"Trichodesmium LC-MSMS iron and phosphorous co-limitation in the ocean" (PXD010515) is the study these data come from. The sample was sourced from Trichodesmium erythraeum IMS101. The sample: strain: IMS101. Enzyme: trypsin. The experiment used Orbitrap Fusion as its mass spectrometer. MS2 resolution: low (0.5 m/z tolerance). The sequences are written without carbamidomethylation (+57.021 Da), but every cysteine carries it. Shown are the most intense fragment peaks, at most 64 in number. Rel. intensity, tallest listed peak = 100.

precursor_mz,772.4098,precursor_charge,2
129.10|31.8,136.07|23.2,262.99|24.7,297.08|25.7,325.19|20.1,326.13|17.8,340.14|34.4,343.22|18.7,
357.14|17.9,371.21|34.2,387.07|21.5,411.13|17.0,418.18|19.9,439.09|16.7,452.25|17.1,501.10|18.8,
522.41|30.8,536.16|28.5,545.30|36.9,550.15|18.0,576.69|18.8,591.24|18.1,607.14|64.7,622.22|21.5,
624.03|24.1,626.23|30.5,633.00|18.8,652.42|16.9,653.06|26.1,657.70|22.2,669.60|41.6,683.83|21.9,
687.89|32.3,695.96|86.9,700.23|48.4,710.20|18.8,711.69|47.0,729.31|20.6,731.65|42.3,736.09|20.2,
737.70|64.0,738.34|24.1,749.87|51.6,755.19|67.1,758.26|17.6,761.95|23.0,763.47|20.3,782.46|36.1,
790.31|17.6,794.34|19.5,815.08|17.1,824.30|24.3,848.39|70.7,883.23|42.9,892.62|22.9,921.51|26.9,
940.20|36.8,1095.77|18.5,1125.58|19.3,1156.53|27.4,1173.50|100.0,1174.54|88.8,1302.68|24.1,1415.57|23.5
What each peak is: 343.22: a3; 371.21: b3; 763.47: parent-H2O^2+; 848.39: y7; 1156.53: y10-NH3; 1173.50: y10; 1174.54: y10 M+1; 1302.68: y11; 1415.57: y12
ID: KIEPEVATVCLER
ID confidence: 0.90
Chemical formula: C66H114N18O22S; Calculated monoisotopic mass: 1542.8076 Da; Precursor error: -1.6 ppm; Intensity explained: 20%; Neutral mass: 1542.805 Da; Residues the ladder does not order: P4-V6, A7-R13